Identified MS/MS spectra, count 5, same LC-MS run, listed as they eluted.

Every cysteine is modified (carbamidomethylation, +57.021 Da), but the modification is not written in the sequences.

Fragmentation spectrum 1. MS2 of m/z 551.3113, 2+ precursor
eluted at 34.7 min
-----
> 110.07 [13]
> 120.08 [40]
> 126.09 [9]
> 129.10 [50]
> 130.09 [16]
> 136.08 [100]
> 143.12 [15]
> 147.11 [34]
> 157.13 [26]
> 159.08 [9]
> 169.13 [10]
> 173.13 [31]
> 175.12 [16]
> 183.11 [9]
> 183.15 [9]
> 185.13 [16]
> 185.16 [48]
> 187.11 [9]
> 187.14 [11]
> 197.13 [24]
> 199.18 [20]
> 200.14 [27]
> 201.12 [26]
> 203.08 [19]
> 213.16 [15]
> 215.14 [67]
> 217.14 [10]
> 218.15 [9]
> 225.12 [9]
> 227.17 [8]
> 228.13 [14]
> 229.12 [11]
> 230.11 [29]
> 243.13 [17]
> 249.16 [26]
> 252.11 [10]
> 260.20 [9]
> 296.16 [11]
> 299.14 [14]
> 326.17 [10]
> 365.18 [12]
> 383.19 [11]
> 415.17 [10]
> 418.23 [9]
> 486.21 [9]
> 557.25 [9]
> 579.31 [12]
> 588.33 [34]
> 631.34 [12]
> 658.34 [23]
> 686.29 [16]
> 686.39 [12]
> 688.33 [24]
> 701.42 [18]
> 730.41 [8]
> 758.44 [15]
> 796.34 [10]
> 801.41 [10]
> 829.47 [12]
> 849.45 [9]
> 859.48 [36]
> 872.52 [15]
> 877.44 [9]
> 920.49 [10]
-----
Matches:
- EITGLGLAEAK (confidence 99%)
Mods: none | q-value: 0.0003 | Order not fixed by the main ion series: E1-I2, G6-L7, A8-E9
Matched peaks:
-----
> 110.07 [13] "unassigned"
> 120.08 [40] "unassigned"
> 126.09 [9] "unassigned"
> 129.10 [50] "y1-H2O"
> 130.09 [16] "y1-NH3"
> 136.08 [100] "unassigned"
> 143.12 [15] "unassigned"
> 147.11 [34] "y1"
> 157.13 [26] "unassigned"
> 159.08 [9] "unassigned"
> 169.13 [10] "unassigned"
> 173.13 [31] "unassigned"
> 175.12 [16] "unassigned"
> 183.11 [9] "unassigned"
> 183.15 [9] "unassigned"
> 185.13 [16] "unassigned"
> 185.16 [48] "unassigned"
> 187.11 [9] "unassigned"
> 187.14 [11] "unassigned"
> 197.13 [24] "unassigned"
> 199.18 [20] "unassigned"
> 200.14 [27] "y2-H2O"
> 201.12 [26] "y2-NH3"
> 203.08 [19] "unassigned"
> 213.16 [15] "unassigned"
> 215.14 [67] "a2"
> 217.14 [10] "unassigned"
> 218.15 [9] "y2"
> 225.12 [9] "b2-H2O"
> 227.17 [8] "unassigned"
> 228.13 [14] "internal GLG"
> 229.12 [11] "unassigned"
> 230.11 [29] "unassigned"
> 243.13 [17] "b2"
> 249.16 [26] "unassigned"
> 252.11 [10] "unassigned"
> 260.20 [9] "unassigned"
> 296.16 [11] "unassigned"
> 299.14 [14] "unassigned"
> 326.17 [10] "b3-H2O"
> 365.18 [12] "unassigned"
> 383.19 [11] "b4-H2O"
> 415.17 [10] "unassigned"
> 418.23 [9] "y4"
> 486.21 [9] "unassigned"
> 557.25 [9] "unassigned"
> 579.31 [12] "unassigned"
> 588.33 [34] "y6"
> 631.34 [12] "unassigned"
> 658.34 [23] "unassigned"
> 686.29 [16] "unassigned"
> 686.39 [12] "unassigned"
> 688.33 [24] "unassigned"
> 701.42 [18] "y7"
> 730.41 [8] "unassigned"
> 758.44 [15] "y8"
> 796.34 [10] "unassigned"
> 801.41 [10] "unassigned"
> 829.47 [12] "unassigned"
> 849.45 [9] "unassigned"
> 859.48 [36] "y9"
> 872.52 [15] "unassigned"
> 877.44 [9] "unassigned"
> 920.49 [10] "unassigned"
-----

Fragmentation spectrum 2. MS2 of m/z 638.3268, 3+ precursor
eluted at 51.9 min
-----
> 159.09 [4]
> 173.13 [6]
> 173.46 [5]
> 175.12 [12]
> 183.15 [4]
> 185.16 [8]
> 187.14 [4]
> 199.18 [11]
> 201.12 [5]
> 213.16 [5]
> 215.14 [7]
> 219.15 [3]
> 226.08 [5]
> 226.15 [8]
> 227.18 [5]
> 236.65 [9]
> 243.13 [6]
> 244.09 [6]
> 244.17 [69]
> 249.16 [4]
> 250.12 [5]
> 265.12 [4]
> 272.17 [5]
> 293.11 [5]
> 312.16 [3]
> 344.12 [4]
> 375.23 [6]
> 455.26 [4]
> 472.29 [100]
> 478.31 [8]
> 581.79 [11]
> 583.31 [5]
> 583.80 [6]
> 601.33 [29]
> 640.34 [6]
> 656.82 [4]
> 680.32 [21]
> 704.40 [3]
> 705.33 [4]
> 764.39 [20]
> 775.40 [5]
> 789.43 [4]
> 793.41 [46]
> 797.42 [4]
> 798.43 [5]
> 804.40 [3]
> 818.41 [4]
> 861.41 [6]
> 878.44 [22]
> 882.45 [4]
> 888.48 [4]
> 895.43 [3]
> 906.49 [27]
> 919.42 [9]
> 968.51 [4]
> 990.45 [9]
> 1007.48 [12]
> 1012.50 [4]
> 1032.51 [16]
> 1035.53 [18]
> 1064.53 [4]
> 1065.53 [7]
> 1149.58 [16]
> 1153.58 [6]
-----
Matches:
- KGYTTELLENYEPSLR (confidence 99%)
Mods: none | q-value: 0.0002 | Order not fixed by the main ion series: K1-E6, S14-L15
Matched peaks:
-----
> 159.09 [4] "unassigned"
> 173.13 [6] "internal SL-CO"
> 173.46 [5] "unassigned"
> 175.12 [12] "y1"
> 183.15 [4] "unassigned"
> 185.16 [8] "unassigned"
> 187.14 [4] "unassigned"
> 199.18 [11] "internal LL-CO"
> 201.12 [5] "internal SL"
> 213.16 [5] "unassigned"
> 215.14 [7] "internal EL-CO"
> 219.15 [3] "unassigned"
> 226.08 [5] "internal EN-H2O"
> 226.15 [8] "unassigned"
> 227.18 [5] "internal LL"
> 236.65 [9] "y4++"
> 243.13 [6] "internal EL"
> 244.09 [6] "internal EN"
> 244.17 [69] "unassigned"
> 249.16 [4] "unassigned"
> 250.12 [5] "unassigned"
> 265.12 [4] "internal YT"
> 272.17 [5] "unassigned"
> 293.11 [5] "internal YE"
> 312.16 [3] "unassigned"
> 344.12 [4] "unassigned"
> 375.23 [6] "y3"
> 455.26 [4] "y4-NH3"
> 472.29 [100] "y4"
> 478.31 [8] "unassigned"
> 581.79 [11] "unassigned"
> 583.31 [5] "y5-H2O"
> 583.80 [6] "unassigned"
> 601.33 [29] "y5"
> 640.34 [6] "unassigned"
> 656.82 [4] "b11++"
> 680.32 [21] "b6"
> 704.40 [3] "unassigned"
> 705.33 [4] "unassigned"
> 764.39 [20] "y6"
> 775.40 [5] "b7-H2O"
> 789.43 [4] "unassigned"
> 793.41 [46] "b7"
> 797.42 [4] "unassigned"
> 798.43 [5] "unassigned"
> 804.40 [3] "unassigned"
> 818.41 [4] "unassigned"
> 861.41 [6] "y7-NH3"
> 878.44 [22] "y7"
> 882.45 [4] "unassigned"
> 888.48 [4] "b8-H2O"
> 895.43 [3] "unassigned"
> 906.49 [27] "b8"
> 919.42 [9] "unassigned"
> 968.51 [4] "unassigned"
> 990.45 [9] "y8-NH3"
> 1007.48 [12] "y8"
> 1012.50 [4] "unassigned"
> 1032.51 [16] "unassigned"
> 1035.53 [18] "b9"
> 1064.53 [4] "unassigned"
> 1065.53 [7] "unassigned"
> 1149.58 [16] "b10"
> 1153.58 [6] "unassigned"
-----
Apparently also in the isolation window: IPDVM[+15.9949]FVVDPK, charge 2, m/z 638.34; its peaks: y2 244.17, y6 704.40, b7 818.41, b9 1032.51, y9 1065.53

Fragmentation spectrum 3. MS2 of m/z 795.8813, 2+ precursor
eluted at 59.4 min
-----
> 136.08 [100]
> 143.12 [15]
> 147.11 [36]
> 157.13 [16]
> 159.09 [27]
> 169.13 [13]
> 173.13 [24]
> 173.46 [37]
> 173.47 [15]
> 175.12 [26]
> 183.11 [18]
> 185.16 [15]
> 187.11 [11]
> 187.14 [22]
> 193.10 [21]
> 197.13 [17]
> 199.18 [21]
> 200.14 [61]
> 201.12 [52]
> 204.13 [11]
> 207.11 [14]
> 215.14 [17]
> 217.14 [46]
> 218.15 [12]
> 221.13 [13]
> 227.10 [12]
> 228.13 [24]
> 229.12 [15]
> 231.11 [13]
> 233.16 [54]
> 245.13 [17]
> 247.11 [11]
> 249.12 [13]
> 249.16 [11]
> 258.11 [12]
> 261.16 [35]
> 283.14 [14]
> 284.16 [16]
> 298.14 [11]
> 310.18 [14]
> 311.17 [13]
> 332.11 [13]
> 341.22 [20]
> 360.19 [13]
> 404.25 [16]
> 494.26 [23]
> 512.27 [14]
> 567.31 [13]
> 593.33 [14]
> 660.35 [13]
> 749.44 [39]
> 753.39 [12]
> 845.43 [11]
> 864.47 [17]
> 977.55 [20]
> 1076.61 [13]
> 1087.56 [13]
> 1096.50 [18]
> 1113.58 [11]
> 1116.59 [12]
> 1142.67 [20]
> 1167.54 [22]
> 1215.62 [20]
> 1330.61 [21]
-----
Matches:
- LFYANNDWYSGIK (confidence 98%)
Mods: none | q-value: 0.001 | Order not fixed by the main ion series: L1-F2, N5-D7, S10-I12
Matched peaks:
-----
> 136.08 [100] "imm(Y)"
> 143.12 [15] "unassigned"
> 147.11 [36] "y1"
> 157.13 [16] "unassigned"
> 159.09 [27] "imm(W)"
> 169.13 [13] "unassigned"
> 173.13 [24] "unassigned"
> 173.46 [37] "unassigned"
> 173.47 [15] "unassigned"
> 175.12 [26] "unassigned"
> 183.11 [18] "unassigned"
> 185.16 [15] "unassigned"
> 187.11 [11] "unassigned"
> 187.14 [22] "unassigned"
> 193.10 [21] "unassigned"
> 197.13 [17] "unassigned"
> 199.18 [21] "unassigned"
> 200.14 [61] "unassigned"
> 201.12 [52] "unassigned"
> 204.13 [11] "unassigned"
> 207.11 [14] "unassigned"
> 215.14 [17] "unassigned"
> 217.14 [46] "unassigned"
> 218.15 [12] "unassigned"
> 221.13 [13] "unassigned"
> 227.10 [12] "unassigned"
> 228.13 [24] "unassigned"
> 229.12 [15] "unassigned"
> 231.11 [13] "unassigned"
> 233.16 [54] "a2"
> 245.13 [17] "unassigned"
> 247.11 [11] "unassigned"
> 249.12 [13] "unassigned"
> 249.16 [11] "unassigned"
> 258.11 [12] "unassigned"
> 261.16 [35] "b2"
> 283.14 [14] "unassigned"
> 284.16 [16] "unassigned"
> 298.14 [11] "unassigned"
> 310.18 [14] "unassigned"
> 311.17 [13] "unassigned"
> 332.11 [13] "unassigned"
> 341.22 [20] "unassigned"
> 360.19 [13] "unassigned"
> 404.25 [16] "y4"
> 494.26 [23] "unassigned"
> 512.27 [14] "unassigned"
> 567.31 [13] "y5"
> 593.33 [14] "unassigned"
> 660.35 [13] "unassigned"
> 749.44 [39] "unassigned"
> 753.39 [12] "y6"
> 845.43 [11] "unassigned"
> 864.47 [17] "unassigned"
> 977.55 [20] "unassigned"
> 1076.61 [13] "unassigned"
> 1087.56 [13] "unassigned"
> 1096.50 [18] "y9"
> 1113.58 [11] "unassigned"
> 1116.59 [12] "unassigned"
> 1142.67 [20] "unassigned"
> 1167.54 [22] "y10"
> 1215.62 [20] "unassigned"
> 1330.61 [21] "y11"
-----

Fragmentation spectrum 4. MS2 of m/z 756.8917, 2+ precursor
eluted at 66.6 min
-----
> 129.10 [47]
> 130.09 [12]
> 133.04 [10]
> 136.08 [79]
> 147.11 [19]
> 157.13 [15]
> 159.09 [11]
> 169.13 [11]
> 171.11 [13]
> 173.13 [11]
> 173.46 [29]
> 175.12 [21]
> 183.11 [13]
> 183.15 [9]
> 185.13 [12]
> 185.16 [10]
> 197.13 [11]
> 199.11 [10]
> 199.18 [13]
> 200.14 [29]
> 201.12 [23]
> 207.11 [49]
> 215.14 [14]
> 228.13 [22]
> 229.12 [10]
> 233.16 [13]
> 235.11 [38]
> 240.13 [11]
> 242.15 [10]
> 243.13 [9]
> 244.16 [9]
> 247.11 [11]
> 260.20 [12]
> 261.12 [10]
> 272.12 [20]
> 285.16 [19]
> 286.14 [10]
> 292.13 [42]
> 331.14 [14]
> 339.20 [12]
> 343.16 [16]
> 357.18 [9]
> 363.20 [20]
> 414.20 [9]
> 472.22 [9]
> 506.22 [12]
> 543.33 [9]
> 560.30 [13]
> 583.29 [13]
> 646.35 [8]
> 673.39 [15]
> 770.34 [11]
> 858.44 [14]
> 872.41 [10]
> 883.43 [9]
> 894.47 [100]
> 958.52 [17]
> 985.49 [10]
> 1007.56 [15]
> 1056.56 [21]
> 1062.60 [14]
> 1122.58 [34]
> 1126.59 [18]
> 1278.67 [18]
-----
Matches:
- YAGVDIPTLCYLK (confidence 99%)
Mods: only the fixed ones | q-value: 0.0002 | Order not fixed by the main ion series: Y1-A2, P7-L9, C10-Y11
Matched peaks:
-----
> 129.10 [47] "y1-H2O"
> 130.09 [12] "y1-NH3"
> 133.04 [10] "imm(C(cam))"
> 136.08 [79] "imm(Y)"
> 147.11 [19] "y1"
> 157.13 [15] "unassigned"
> 159.09 [11] "unassigned"
> 169.13 [11] "unassigned"
> 171.11 [13] "unassigned"
> 173.13 [11] "unassigned"
> 173.46 [29] "unassigned"
> 175.12 [21] "unassigned"
> 183.11 [13] "unassigned"
> 183.15 [9] "unassigned"
> 185.13 [12] "unassigned"
> 185.16 [10] "unassigned"
> 197.13 [11] "unassigned"
> 199.11 [10] "unassigned"
> 199.18 [13] "unassigned"
> 200.14 [29] "unassigned"
> 201.12 [23] "unassigned"
> 207.11 [49] "a2"
> 215.14 [14] "unassigned"
> 228.13 [22] "internal AGV"
> 229.12 [10] "unassigned"
> 233.16 [13] "unassigned"
> 235.11 [38] "b2"
> 240.13 [11] "unassigned"
> 242.15 [10] "unassigned"
> 243.13 [9] "unassigned"
> 244.16 [9] "unassigned"
> 247.11 [11] "unassigned"
> 260.20 [12] "y2"
> 261.12 [10] "unassigned"
> 272.12 [20] "internal GVD"
> 285.16 [19] "unassigned"
> 286.14 [10] "unassigned"
> 292.13 [42] "b3"
> 331.14 [14] "unassigned"
> 339.20 [12] "unassigned"
> 343.16 [16] "internal AGVD"
> 357.18 [9] "unassigned"
> 363.20 [20] "unassigned"
> 414.20 [9] "unassigned"
> 472.22 [9] "internal PTLC"
> 506.22 [12] "b5"
> 543.33 [9] "unassigned"
> 560.30 [13] "unassigned"
> 583.29 [13] "y4"
> 646.35 [8] "unassigned"
> 673.39 [15] "unassigned"
> 770.34 [11] "unassigned"
> 858.44 [14] "unassigned"
> 872.41 [10] "unassigned"
> 883.43 [9] "unassigned"
> 894.47 [100] "y7"
> 958.52 [17] "unassigned"
> 985.49 [10] "unassigned"
> 1007.56 [15] "y8"
> 1056.56 [21] "unassigned"
> 1062.60 [14] "unassigned"
> 1122.58 [34] "y9"
> 1126.59 [18] "unassigned"
> 1278.67 [18] "y11"
-----

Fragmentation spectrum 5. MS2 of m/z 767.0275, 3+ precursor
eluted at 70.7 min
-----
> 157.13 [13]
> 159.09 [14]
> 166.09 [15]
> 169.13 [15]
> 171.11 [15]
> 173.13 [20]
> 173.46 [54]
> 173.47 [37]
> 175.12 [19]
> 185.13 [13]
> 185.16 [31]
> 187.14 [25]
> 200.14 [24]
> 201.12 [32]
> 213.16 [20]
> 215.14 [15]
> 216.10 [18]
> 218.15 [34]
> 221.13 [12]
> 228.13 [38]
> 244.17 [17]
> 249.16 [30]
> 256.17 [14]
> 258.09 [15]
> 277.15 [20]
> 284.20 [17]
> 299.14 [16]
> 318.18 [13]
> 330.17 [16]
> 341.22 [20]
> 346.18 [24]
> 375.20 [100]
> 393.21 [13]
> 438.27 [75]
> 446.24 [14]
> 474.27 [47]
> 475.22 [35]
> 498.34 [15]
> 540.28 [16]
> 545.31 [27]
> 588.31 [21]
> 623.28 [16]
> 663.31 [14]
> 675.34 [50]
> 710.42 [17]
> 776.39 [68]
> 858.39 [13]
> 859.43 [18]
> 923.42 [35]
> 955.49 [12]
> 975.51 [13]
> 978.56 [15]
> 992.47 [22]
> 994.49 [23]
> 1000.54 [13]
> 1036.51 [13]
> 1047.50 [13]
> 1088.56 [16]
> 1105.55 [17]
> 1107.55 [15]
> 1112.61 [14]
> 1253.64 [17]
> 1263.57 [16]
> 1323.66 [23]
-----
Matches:
- LGAGAFVCGEETALM[+15.9949]TSIEGNR (confidence 90%)
Mods: oxidation on M15 | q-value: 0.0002 | Order not fixed by the main ion series: L1-G2, A3-T12, M15-T16, G20-N21
Matched peaks:
-----
> 157.13 [13] "unassigned"
> 159.09 [14] "unassigned"
> 166.09 [15] "unassigned"
> 169.13 [15] "unassigned"
> 171.11 [15] "b2"
> 173.13 [20] "unassigned"
> 173.46 [54] "unassigned"
> 173.47 [37] "unassigned"
> 175.12 [19] "y1"
> 185.13 [13] "unassigned"
> 185.16 [31] "unassigned"
> 187.14 [25] "unassigned"
> 200.14 [24] "unassigned"
> 201.12 [32] "unassigned"
> 213.16 [20] "unassigned"
> 215.14 [15] "unassigned"
> 216.10 [18] "unassigned"
> 218.15 [34] "unassigned"
> 221.13 [12] "unassigned"
> 228.13 [38] "unassigned"
> 244.17 [17] "unassigned"
> 249.16 [30] "unassigned"
> 256.17 [14] "unassigned"
> 258.09 [15] "unassigned"
> 277.15 [20] "unassigned"
> 284.20 [17] "unassigned"
> 299.14 [16] "unassigned"
> 318.18 [13] "internal AFV"
> 330.17 [16] "internal SIE"
> 341.22 [20] "unassigned"
> 346.18 [24] "y3"
> 375.20 [100] "internal GAFV"
> 393.21 [13] "unassigned"
> 438.27 [75] "unassigned"
> 446.24 [14] "unassigned"
> 474.27 [47] "unassigned"
> 475.22 [35] "y4"
> 498.34 [15] "unassigned"
> 540.28 [16] "unassigned"
> 545.31 [27] "unassigned"
> 588.31 [21] "y5"
> 623.28 [16] "unassigned"
> 663.31 [14] "unassigned"
> 675.34 [50] "y6"
> 710.42 [17] "unassigned"
> 776.39 [68] "unassigned"
> 858.39 [13] "unassigned"
> 859.43 [18] "y8-CH4SO"
> 923.42 [35] "y8"
> 955.49 [12] "unassigned"
> 975.51 [13] "unassigned"
> 978.56 [15] "unassigned"
> 992.47 [22] "unassigned"
> 994.49 [23] "unassigned"
> 1000.54 [13] "unassigned"
> 1036.51 [13] "y9"
> 1047.50 [13] "unassigned"
> 1088.56 [16] "unassigned"
> 1105.55 [17] "unassigned"
> 1107.55 [15] "y10"
> 1112.61 [14] "unassigned"
> 1253.64 [17] "unassigned"
> 1263.57 [16] "b13"
> 1323.66 [23] "unassigned"
-----

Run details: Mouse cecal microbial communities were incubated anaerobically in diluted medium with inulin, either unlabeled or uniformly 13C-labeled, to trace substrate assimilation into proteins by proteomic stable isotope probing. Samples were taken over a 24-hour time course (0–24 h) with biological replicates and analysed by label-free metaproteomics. The digestion used trypsin. Acquisition details: instrument Orbitrap Fusion, fragmentation HCD.